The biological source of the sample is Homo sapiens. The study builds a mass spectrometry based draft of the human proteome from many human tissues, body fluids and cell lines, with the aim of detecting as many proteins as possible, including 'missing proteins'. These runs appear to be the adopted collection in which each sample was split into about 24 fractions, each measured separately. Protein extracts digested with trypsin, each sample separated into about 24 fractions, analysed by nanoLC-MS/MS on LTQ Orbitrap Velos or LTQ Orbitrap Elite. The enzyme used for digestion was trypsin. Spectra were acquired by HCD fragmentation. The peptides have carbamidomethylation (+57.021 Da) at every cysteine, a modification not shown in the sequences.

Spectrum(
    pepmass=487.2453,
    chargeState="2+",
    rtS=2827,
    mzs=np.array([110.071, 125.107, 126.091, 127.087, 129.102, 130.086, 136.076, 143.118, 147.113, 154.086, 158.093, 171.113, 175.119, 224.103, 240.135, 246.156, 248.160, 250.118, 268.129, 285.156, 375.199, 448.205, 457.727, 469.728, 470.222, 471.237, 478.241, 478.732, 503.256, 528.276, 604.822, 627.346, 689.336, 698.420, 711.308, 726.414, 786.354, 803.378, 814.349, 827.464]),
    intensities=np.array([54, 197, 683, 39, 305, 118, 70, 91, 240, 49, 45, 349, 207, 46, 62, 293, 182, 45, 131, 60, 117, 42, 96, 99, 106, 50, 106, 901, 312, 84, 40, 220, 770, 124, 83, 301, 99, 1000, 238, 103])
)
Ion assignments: 175.12 y1 +R; 246.16 y2 +A; 375.20 y3 +E; 503.26 y4 +Q; 689.34 y5 +W; 803.38 y6 +N; 171.11 b1 +[Acetyl]-K; 285.16 b2 +N; 471.24 b3 +W; 158.09 y1-NH3; 786.35 y6-NH3; 268.13 b2-NH3; 711.31 b5-NH3; 143.12 a1; 478.24 precursor-H2O++; 478.73 precursor-NH3++
Best hit: [Acetyl]-KNWQEAR (near certain)
Cleavages seen: 6 of 6
Protein's organism: Homo sapiens